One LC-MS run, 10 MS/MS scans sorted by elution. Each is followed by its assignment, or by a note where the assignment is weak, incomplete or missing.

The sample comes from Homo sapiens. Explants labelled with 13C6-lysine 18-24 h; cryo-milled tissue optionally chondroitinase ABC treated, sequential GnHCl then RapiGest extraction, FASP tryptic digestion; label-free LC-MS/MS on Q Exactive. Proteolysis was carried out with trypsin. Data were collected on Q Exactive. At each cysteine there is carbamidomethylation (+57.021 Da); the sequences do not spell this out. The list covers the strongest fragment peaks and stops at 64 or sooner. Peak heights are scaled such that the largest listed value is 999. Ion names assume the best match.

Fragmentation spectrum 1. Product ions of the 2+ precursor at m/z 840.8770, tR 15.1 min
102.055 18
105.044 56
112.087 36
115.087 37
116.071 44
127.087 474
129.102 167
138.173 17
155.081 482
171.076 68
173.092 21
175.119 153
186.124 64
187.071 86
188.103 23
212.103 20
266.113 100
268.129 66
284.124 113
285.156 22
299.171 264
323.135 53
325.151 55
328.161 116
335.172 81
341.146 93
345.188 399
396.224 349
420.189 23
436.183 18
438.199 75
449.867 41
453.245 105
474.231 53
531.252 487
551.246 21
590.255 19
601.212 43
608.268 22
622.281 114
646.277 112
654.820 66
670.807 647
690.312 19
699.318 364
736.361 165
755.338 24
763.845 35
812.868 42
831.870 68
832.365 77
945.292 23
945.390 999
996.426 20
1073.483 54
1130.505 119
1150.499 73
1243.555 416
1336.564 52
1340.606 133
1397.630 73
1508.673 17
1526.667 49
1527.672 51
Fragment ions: 175.119 -> y(1), 345.188 -> y(3), 474.231 -> y(4), 531.252 -> y(5), 646.277 -> y(6), 945.390 -> y(9), 1073.483 -> y(10), 1130.505 -> y(11), 1243.555 -> y(12), 622.281 -> y(12)(2+), 1340.606 -> y(13), 670.807 -> y(13)(2+), 1397.630 -> y(14), 699.318 -> y(14)(2+), 1526.667 -> y(15), 763.845 -> y(15)(2+), 155.081 -> b(2), 284.124 -> b(3), 341.146 -> b(4), 438.199 -> b(5), 551.246 -> b(6), 608.268 -> b(7), 736.361 -> b(8), 1150.499 -> b(12), 1336.564 -> b(14), 328.161 -> y(3)-NH3, 690.312 -> y(14)-H2O(2+), 1508.673 -> y(15)-H2O, 266.113 -> b(3)-H2O, 323.135 -> b(4)-H2O, 420.189 -> b(5)-H2O, 590.255 -> b(7)-H2O, 127.087 -> a(2), 831.870 -> parent-H2O(2+), 832.365 -> parent-NH3(2+), 171.076 -> P(+15.99)G internal, 186.124 -> GK internal, 187.071 -> EG internal, 268.129 -> GPP(+15.99) internal, 299.171 -> P(+15.99)GK internal, 325.151 -> GPP(+15.99)G internal, 396.224 -> PP(+15.99)GK internal, 601.212 -> P(+15.99)GEDGE internal, 102.055 -> immonium E, 112.087 -> immonium R-NH3, 1527.672 -> y(15) M+1
Putative peptide: GPEGPP(+15.99)GKP(+15.99)GEDGEP(+15.99)GR (fair, 75%)

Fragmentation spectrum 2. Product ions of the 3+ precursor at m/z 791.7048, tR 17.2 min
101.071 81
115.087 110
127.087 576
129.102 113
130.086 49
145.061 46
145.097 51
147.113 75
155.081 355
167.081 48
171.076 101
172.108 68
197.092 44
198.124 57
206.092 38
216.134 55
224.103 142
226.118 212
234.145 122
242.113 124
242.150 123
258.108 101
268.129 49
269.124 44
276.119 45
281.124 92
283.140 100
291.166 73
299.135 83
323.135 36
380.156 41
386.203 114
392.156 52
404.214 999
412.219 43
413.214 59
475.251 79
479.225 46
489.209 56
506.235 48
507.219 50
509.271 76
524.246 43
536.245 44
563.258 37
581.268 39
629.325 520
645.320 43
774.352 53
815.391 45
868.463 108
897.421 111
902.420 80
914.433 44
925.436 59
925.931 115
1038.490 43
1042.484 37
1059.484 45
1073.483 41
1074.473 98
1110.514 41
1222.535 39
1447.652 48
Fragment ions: 147.113 -> y(1), 234.145 -> y(2), 291.166 -> y(3), 404.214 -> y(4), 475.251 -> y(5), 629.325 -> y(7), 815.391 -> y(9), 902.420 -> y(10), 1073.483 -> y(12), 925.436 -> y(21)(2+), 155.081 -> b(2), 242.113 -> b(3), 299.135 -> b(4), 524.246 -> b(6), 581.268 -> b(7), 129.102 -> y(1)-H2O, 130.086 -> y(1)-NH3, 216.134 -> y(2)-H2O, 386.203 -> y(4)-H2O, 224.103 -> b(3)-H2O, 281.124 -> b(4)-H2O, 506.235 -> b(6)-H2O, 507.219 -> b(6)-NH3, 563.258 -> b(7)-H2O, 127.087 -> a(2), 145.061 -> SG internal, 171.076 -> GP(+15.99) internal, 198.124 -> PQ-CO internal, 226.118 -> PQ internal, 258.108 -> P(+15.99)GS internal, 268.129 -> GPP(+15.99) internal, 283.140 -> GPQ internal, 101.071 -> immonium Q, 925.931 -> y(21)(2+) M+1
Putative peptide: GPSGPQGP(+15.99)GGPP(+15.99)GPKGNSGEPGAP(+15.99)GSK (speculative, 30%); or GPSGPQGPGGPP(+15.99)GP(+15.99)KGNSGEPGAP(+15.99)GSK (speculative, 25%); or GPSGPQGPGGP(+15.99)P(+15.99)GPKGNSGEPGAP(+15.99)GSK (speculative, 10%); or GPSGPQGP(+15.99)GGPPGP(+15.99)KGNSGEPGAP(+15.99)GSK (speculative, 5%)
Localization is not certain.

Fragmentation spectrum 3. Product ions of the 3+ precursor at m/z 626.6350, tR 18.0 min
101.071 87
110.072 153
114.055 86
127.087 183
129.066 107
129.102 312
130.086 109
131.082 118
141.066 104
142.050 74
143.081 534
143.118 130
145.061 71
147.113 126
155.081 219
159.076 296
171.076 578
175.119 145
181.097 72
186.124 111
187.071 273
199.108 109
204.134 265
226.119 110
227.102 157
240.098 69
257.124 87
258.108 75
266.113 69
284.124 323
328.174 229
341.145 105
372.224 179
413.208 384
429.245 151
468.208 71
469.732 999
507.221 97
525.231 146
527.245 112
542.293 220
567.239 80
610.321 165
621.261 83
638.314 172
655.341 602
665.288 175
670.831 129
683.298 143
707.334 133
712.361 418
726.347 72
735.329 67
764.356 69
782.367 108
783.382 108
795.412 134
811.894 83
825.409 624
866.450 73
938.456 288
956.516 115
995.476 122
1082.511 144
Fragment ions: 147.113 -> y(1), 204.134 -> y(2), 372.224 -> y(4), 429.245 -> y(5), 542.293 -> y(6), 655.341 -> y(7), 328.174 -> y(7)(2+), 712.361 -> y(8), 825.409 -> y(9), 413.208 -> y(9)(2+), 938.456 -> y(10), 469.732 -> y(10)(2+), 995.476 -> y(11), 1082.511 -> y(12), 811.894 -> y(18)(2+), 159.076 -> b(2), 683.298 -> b(8), 129.102 -> y(1)-H2O, 130.086 -> y(1)-NH3, 186.124 -> y(2)-H2O, 638.314 -> y(7)-NH3, 141.066 -> b(2)-H2O, 665.288 -> b(8)-H2O, 131.082 -> a(2), 101.071 -> AG-CO internal, 127.087 -> GP-CO internal, 129.066 -> AG internal, 143.081 -> P(+15.99)G-CO internal, 145.061 -> SG internal, 155.081 -> GP internal, 171.076 -> P(+15.99)G internal, 199.108 -> P(+15.99)P(+15.99)-CO internal, 226.119 -> GPA internal, 227.102 -> P(+15.99)P(+15.99) internal, 240.098 -> GP(+15.99)S-H2O internal, 258.108 -> GP(+15.99)S internal, 284.124 -> P(+15.99)GP(+15.99) internal, 341.145 -> GP(+15.99)P(+15.99)G internal, 468.208 -> PP(+15.99)GP(+15.99)S internal, 525.231 -> PP(+15.99)GP(+15.99)SG internal, 567.239 -> P(+15.99)P(+15.99)GP(+15.99)P(+15.99)G internal
Putative peptide: TGPP(+15.99)GP(+15.99)SGISGP(+15.99)P(+15.99)GP(+15.99)P(+15.99)GPAGK (tentative, 45%); or TGP(+15.99)P(+15.99)GPSGISGP(+15.99)P(+15.99)GP(+15.99)P(+15.99)GPAGK (speculative, 25%)
Localization is not certain.

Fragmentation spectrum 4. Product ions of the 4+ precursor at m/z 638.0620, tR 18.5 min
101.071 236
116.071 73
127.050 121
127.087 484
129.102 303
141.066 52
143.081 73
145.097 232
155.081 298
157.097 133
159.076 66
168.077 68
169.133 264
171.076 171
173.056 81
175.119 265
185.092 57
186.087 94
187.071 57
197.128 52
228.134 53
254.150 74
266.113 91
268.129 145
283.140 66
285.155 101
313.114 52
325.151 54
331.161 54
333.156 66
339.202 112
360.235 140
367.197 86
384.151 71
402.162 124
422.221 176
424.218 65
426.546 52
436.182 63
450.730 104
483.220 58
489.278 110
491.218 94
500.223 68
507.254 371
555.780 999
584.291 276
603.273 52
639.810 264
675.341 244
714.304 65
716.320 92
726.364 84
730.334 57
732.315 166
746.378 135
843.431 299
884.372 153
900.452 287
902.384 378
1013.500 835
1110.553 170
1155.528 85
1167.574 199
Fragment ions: none
Putative peptide: no reliable match

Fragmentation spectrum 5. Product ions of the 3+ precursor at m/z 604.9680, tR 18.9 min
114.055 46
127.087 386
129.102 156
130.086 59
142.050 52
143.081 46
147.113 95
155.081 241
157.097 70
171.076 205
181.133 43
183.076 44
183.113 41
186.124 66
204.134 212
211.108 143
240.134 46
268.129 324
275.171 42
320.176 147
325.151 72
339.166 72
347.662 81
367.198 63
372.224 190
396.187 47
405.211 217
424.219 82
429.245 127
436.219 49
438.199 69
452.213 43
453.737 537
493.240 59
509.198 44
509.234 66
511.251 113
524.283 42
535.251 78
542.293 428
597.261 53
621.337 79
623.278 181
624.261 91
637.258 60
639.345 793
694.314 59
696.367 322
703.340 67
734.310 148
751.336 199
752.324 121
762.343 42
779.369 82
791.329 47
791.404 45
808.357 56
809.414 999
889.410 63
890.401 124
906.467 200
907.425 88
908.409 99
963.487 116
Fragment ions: 147.113 -> y(1), 204.134 -> y(2), 275.171 -> y(3), 372.224 -> y(4), 429.245 -> y(5), 542.293 -> y(6), 639.345 -> y(7), 320.176 -> y(7)(2+), 696.367 -> y(8), 809.414 -> y(9), 405.211 -> y(9)(2+), 906.467 -> y(10), 453.737 -> y(10)(2+), 963.487 -> y(11), 157.097 -> b(2), 367.198 -> b(4), 424.219 -> b(5), 779.369 -> b(9), 907.425 -> b(11), 130.086 -> y(1)-NH3, 186.124 -> y(2)-H2O, 762.343 -> b(9)-NH3, 889.410 -> b(11)-H2O, 890.401 -> b(11)-NH3, 129.102 -> a(2), 127.087 -> GP-CO internal, 143.081 -> P(+15.99)G-CO internal, 155.081 -> GP internal, 171.076 -> P(+15.99)G internal, 183.113 -> PP(+15.99)-CO internal, 211.108 -> PP(+15.99) internal, 268.129 -> GPP(+15.99) internal, 325.151 -> GPP(+15.99)G internal, 339.166 -> AGPP(+15.99) internal, 396.187 -> P(+15.99)GPAG internal, 436.219 -> PP(+15.99)GPA internal, 438.199 -> P(+15.99)GPP(+15.99)G internal, 452.213 -> PP(+15.99)GPS internal, 493.240 -> PP(+15.99)GPAG internal, 509.234 -> PP(+15.99)GPSG internal, 535.251 -> PP(+15.99)GPP(+15.99)G internal
Putative peptide: VGPP(+15.99)GPSGNAGPP(+15.99)GPP(+15.99)GPAGK (fair, 65%)

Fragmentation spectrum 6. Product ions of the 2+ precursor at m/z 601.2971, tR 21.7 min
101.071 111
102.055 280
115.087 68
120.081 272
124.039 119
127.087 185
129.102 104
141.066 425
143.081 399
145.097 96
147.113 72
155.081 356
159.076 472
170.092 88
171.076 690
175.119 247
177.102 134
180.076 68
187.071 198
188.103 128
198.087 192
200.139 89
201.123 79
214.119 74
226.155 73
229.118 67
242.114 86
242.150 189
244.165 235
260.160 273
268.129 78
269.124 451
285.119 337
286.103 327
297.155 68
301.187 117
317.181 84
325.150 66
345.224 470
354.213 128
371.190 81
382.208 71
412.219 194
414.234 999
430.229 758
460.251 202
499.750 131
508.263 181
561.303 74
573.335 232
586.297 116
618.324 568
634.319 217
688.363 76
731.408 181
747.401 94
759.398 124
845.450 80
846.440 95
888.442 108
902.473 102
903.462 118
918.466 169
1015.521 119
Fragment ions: 147.113 -> y(1), 244.165 -> y(2), 301.187 -> y(3), 414.234 -> y(4), 561.303 -> y(5), 618.324 -> y(6), 731.408 -> y(7), 845.450 -> y(8), 902.473 -> y(9), 1015.521 -> y(10), 508.263 -> y(10)(2+), 187.071 -> b(2), 129.102 -> y(1)-H2O, 226.155 -> y(2)-H2O, 499.750 -> y(10)-NH3(2+), 159.076 -> a(2), 268.129 -> P(+15.99)GP internal, 285.119 -> P(+15.99)GN internal, 102.055 -> immonium E, 120.081 -> immonium F
Putative peptide: GEP(+15.99)GNIGFP(+15.99)GPK (fair, 70%)

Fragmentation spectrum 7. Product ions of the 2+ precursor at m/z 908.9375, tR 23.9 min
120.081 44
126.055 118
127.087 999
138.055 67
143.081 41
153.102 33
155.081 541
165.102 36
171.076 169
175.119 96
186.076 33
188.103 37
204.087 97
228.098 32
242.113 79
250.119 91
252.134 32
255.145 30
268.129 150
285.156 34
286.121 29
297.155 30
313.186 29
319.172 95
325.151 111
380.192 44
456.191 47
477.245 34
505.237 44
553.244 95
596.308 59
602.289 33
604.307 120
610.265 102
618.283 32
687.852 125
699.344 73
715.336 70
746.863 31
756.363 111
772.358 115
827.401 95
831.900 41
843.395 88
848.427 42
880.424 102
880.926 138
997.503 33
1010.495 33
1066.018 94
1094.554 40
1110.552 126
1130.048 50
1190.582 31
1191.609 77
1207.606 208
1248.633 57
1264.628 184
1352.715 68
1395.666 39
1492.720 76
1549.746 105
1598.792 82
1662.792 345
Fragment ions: 175.119 -> y(1), 319.172 -> y(3), 505.237 -> y(5), 602.289 -> y(6), 699.344 -> y(7), 756.363 -> y(8), 827.401 -> y(9), 997.503 -> y(11), 1110.552 -> y(12), 1207.606 -> y(13), 604.307 -> y(13)(2+), 1264.628 -> y(14), 1395.666 -> y(15), 1492.720 -> y(16), 746.863 -> y(16)(2+), 1549.746 -> y(17), 1662.792 -> y(18), 831.900 -> y(18)(2+), 880.424 -> y(19)(2+), 155.081 -> b(2), 268.129 -> b(3), 325.151 -> b(4), 553.244 -> b(6), 610.265 -> b(7), 1190.582 -> y(13)-NH3, 250.119 -> b(3)-H2O, 127.087 -> a(2), 297.155 -> a(4), 143.081 -> P(+15.99)G-CO internal, 171.076 -> P(+15.99)G internal, 252.134 -> GPP internal, 286.121 -> GPM internal, 456.191 -> P(+15.99)GPMG internal, 880.926 -> y(19)(2+) M+1
Putative peptide: GPP(+15.99)GPMGPP(+15.99)GLAGPPGESGR (fair, 70%); or GPP(+15.99)GPMGPPGLAGPP(+15.99)GESGR (speculative, 5%)
Localization is not certain.

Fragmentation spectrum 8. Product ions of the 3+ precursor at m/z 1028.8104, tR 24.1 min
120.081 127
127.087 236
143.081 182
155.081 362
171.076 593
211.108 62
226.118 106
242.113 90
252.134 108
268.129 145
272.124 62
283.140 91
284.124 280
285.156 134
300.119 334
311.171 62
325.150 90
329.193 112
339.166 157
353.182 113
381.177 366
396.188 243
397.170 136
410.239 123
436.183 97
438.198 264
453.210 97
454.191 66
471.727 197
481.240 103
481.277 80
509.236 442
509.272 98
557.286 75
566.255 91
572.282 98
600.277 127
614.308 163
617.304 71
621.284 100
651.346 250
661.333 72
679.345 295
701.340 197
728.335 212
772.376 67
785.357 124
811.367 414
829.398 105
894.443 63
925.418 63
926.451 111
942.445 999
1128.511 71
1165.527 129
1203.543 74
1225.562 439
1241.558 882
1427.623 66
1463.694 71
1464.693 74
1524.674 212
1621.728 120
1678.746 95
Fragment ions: 329.193 -> y(3), 557.286 -> y(5), 614.308 -> y(6), 701.340 -> y(7), 772.376 -> y(8), 829.398 -> y(9), 942.445 -> y(10), 471.727 -> y(10)(2+), 1128.511 -> y(12), 1241.558 -> y(13), 621.284 -> y(13)(2+), 1427.623 -> y(15), 1524.674 -> y(16), 1621.728 -> y(17), 811.367 -> y(17)(2+), 1678.746 -> y(18), 1203.543 -> y(25)(2+), 679.345 -> b(8), 1463.694 -> b(16), 925.418 -> y(10)-NH3, 661.333 -> b(8)-H2O, 651.346 -> a(8), 242.113 -> P(+15.99)GA internal, 252.134 -> GPP internal, 268.129 -> P(+15.99)GP internal, 283.140 -> GPQ internal, 284.124 -> PGE internal, 300.119 -> GEP(+15.99) internal, 325.150 -> GPP(+15.99)G internal, 339.166 -> PP(+15.99)GA internal, 381.177 -> P(+15.99)GPP(+15.99) internal, 396.188 -> P(+15.99)GPQ internal, 397.170 -> PGEP(+15.99) internal, 438.198 -> P(+15.99)GPP(+15.99)G internal, 453.210 -> P(+15.99)GPQG internal, 454.191 -> PGEP(+15.99)G internal, 509.236 -> P(+15.99)GPP(+15.99)GA internal, 600.277 -> P(+15.99)GPQGF internal, 120.081 -> immonium F, 1464.693 -> b(16) M+1
Putative peptide: GLP(+15.99)GPP(+15.99)GAP(+15.99)GPQGFQGPPGEP(+15.99)GEP(+15.99)GASGPMGPR (speculative, 30%)

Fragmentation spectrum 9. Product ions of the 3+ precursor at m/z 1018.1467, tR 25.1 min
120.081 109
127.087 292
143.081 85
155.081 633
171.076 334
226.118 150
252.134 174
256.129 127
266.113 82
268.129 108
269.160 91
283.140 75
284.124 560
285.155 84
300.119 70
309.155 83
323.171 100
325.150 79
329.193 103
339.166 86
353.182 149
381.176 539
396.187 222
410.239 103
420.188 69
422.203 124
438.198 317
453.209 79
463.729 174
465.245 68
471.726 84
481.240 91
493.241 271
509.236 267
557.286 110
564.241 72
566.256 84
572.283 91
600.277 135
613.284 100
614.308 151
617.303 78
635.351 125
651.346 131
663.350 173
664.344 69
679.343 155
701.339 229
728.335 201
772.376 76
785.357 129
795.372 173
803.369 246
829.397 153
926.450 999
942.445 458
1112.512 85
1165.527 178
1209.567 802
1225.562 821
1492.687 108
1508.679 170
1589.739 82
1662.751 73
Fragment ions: 329.193 -> y(3), 557.286 -> y(5), 614.308 -> y(6), 701.339 -> y(7), 772.376 -> y(8), 829.397 -> y(9), 926.450 -> y(10), 463.729 -> y(10)(2+), 1112.512 -> y(12), 1225.562 -> y(13), 613.284 -> y(13)(2+), 1508.679 -> y(16), 803.369 -> y(17)(2+), 1662.751 -> y(18), 663.350 -> b(8), 323.171 -> b(4)-H2O, 635.351 -> a(8), 226.118 -> PGA internal, 252.134 -> GPP internal, 266.113 -> PGE-H2O internal, 268.129 -> P(+15.99)GP internal, 283.140 -> GPQ internal, 284.124 -> PGE internal, 300.119 -> GEP(+15.99) internal, 309.155 -> GPPG internal, 339.166 -> PGAP(+15.99) internal, 381.176 -> PPGE internal, 396.187 -> P(+15.99)GPQ internal, 422.203 -> P(+15.99)GPPG internal, 453.209 -> P(+15.99)GPQG internal, 493.241 -> P(+15.99)GPPGA internal, 600.277 -> P(+15.99)GPQGF internal, 120.081 -> immonium F
Putative peptide: GLP(+15.99)GPPGAP(+15.99)GPQGFQGPPGEP(+15.99)GEPGASGPMGPR (speculative, 30%)

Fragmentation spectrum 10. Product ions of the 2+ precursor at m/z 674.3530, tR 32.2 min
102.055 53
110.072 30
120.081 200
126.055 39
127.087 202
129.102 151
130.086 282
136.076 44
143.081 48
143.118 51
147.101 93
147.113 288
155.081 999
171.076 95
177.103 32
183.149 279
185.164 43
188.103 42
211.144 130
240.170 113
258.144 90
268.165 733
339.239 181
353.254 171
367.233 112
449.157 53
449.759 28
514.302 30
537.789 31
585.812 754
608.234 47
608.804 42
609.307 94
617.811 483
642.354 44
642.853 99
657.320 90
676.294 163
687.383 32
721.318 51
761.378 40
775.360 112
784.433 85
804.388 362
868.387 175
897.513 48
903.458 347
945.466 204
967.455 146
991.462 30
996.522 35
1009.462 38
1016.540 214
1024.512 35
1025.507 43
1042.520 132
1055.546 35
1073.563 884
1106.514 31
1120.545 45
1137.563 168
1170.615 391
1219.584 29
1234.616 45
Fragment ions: 147.113 -> y(1), 608.234 -> y(4), 721.318 -> y(5), 868.387 -> y(6), 967.455 -> y(7), 1137.563 -> y(9), 1234.616 -> y(10), 617.811 -> y(10)(2+), 211.144 -> b(2), 268.165 -> b(3), 129.102 -> y(1)-H2O, 130.086 -> y(1)-NH3, 657.320 -> y(5)-CH4SO, 804.388 -> y(6)-CH4SO, 903.458 -> y(7)-CH4SO, 1016.540 -> y(8)-CH4SO, 1073.563 -> y(9)-CH4SO, 1170.615 -> y(10)-CH4SO, 585.812 -> y(10)-CH4SO(2+), 608.804 -> y(10)-H2O(2+), 183.149 -> a(2), 240.170 -> a(3), 642.354 -> parent-CH4SO(2+), 367.233 -> PGLV internal, 514.302 -> PGLVF internal, 120.081 -> immonium F, 136.076 -> immonium Y
Putative peptide: LPGLVFLYM(+15.99)EK with a sodium ion in place of a proton (+21.982 Da) (unlocalised) (good, 90%)